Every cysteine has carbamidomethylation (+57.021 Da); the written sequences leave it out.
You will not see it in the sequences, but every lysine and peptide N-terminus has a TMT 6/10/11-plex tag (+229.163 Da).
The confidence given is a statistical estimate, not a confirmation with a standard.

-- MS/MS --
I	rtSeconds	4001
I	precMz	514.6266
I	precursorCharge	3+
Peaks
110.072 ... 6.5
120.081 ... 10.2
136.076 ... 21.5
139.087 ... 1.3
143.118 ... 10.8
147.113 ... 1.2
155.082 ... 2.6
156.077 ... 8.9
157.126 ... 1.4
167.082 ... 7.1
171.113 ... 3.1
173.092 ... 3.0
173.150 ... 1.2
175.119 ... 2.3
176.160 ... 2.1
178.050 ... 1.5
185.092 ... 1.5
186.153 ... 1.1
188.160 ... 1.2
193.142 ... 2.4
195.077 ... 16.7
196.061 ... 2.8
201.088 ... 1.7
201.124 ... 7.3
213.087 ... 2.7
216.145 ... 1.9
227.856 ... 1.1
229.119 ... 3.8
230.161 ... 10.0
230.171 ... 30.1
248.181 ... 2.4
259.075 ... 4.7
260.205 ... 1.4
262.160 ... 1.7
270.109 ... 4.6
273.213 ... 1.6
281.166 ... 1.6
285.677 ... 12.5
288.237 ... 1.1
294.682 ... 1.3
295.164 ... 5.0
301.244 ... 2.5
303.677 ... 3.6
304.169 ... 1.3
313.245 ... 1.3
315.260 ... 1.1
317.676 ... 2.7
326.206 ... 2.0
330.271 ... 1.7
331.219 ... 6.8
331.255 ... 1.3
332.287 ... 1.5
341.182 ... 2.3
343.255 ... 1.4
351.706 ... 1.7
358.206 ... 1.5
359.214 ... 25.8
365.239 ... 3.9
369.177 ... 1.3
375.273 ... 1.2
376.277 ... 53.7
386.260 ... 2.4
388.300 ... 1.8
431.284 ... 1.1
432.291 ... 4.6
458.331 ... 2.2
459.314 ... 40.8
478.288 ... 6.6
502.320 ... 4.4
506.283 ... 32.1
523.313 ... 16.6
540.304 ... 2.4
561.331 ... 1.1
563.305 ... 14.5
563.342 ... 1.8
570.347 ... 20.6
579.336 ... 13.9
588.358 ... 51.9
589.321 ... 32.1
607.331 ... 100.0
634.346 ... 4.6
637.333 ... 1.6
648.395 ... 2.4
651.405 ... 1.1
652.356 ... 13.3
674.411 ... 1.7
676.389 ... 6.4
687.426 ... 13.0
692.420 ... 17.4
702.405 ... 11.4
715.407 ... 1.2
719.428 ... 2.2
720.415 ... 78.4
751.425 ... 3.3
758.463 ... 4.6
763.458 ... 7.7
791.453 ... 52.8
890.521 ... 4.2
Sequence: EFTLAVEM[Oxidation]K, very strong, 99%
Modifications: oxidation on M8
Theoretical neutral mass: 1540.8577 Da
Precursor error: +0.2 ppm
Cleavages seen: 8 of 8
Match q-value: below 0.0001
Precursor neutral mass: 1540.858 Da
Fragment matches: 607.33 b3 | 720.42 b4 | 376.28 y1 | 791.45 b5 | 588.36 y3-CH4SO | 459.31 y2-CH4SO | 589.32 b3-H2O | 506.28 b2 | 230.17 tag ion | 359.21 b1 | 692.42 a4 | 523.31 y2 | 579.34 a3 | 652.36 y3 | 687.43 y4-CH4SO | 702.41 b4-H2O | 143.12 internal AV-CO | 120.08 F immonium | 230.16 y2-CH4SO++ | 763.46 a5 | 201.12 internal VE-CO | 331.22 a1 | 478.29 a2 | 758.46 y5-CH4SO | 634.35 y3-H2O | 890.52 b6 | 229.12 internal VE | 751.43 y4 | 171.11 internal AV | 317.68 y3-H2O++ | 262.16 y2++

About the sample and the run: Species of origin: Drosophila melanogaster. Recorded for this sample: extract: iPOND streptavidin pull-down of EdU-labelled nascent chromatin; multiplexed conditions: EdU pulse and thymidine chase replicates. The protein sample was treated with trypsin for digestion. The method of fragmentation was HCD.